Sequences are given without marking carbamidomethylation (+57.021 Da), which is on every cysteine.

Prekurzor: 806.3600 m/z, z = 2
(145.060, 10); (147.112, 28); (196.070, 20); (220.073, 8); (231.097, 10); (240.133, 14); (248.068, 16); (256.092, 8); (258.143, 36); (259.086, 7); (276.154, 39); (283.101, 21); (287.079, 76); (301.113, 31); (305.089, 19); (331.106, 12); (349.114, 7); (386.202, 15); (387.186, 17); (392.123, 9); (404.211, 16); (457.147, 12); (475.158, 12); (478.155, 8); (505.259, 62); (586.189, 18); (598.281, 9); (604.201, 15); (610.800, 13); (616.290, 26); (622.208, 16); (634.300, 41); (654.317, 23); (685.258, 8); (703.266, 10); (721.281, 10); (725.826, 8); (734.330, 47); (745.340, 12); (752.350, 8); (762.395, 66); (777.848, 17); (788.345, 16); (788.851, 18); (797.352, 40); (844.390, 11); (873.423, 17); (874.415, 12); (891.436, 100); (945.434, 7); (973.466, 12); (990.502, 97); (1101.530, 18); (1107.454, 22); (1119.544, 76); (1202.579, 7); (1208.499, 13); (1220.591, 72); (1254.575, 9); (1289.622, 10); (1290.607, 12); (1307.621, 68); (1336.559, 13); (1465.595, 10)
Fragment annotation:
147.112,y(1) +K
276.154,y(2) +E
404.211,y(3) +Q
505.259,y(4) +T
634.300,y(5) +E
762.395,y(6) +K
891.436,y(7) +E
990.502,y(8) +V
1119.544,y(9) +E
1220.591,y(10) +T
610.800,y(10)++
1307.621,y(11) +S
654.317,y(11)++
734.330,y(12)++ +C
777.848,y(13)++ +S
145.060,b(2) +GS
305.089,b(3) +C
392.123,b(4) +S
622.208,b(6) +TE
721.281,b(7) +V
1107.454,b(10) +EKE
1208.499,b(11) +T
1336.559,b(12) +Q
1465.595,b(13) +E
258.143,y(2)-H2O
386.202,y(3)-H2O
387.186,y(3)-NH3
616.290,y(5)-H2O
873.423,y(7)-H2O
874.415,y(7)-NH3
1101.530,y(9)-H2O
1202.579,y(10)-H2O
1289.622,y(11)-H2O
1290.607,y(11)-NH3
287.079,b(3)-H2O
475.158,b(5)-H2O
604.201,b(6)-H2O
703.266,b(7)-H2O
797.352,p-H2O++
220.073,int SC-CO
231.097,int TE
248.068,int SC
331.106,int CST-H2O
349.114,int CST
478.155,int CSTE
Best hit: GSCSTEVEKETQEK (99%)
Modifications: only the fixed ones | Calculated mass: 1610.7094 Da | Mass error: -2.4 ppm | Share of listed intensity explained: 84% | Backbone bonds with an ion: 13 of 13 | Protein: V-type proton ATPase subunit G 1 (ATP6V1G1, O75348) | Species: Homo sapiens | Observed mass: 1610.705 Da | Residues the ladder does not order: none

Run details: Origin (species): Homo sapiens. Experimental condition: material: retinal pigment epithelium, organelle-enriched fraction; clinical group: no AMD (Minnesota Grading System stage 1). Cleavage enzyme: trypsin. For these measurements the instrument was Orbitrap Fusion Lumos.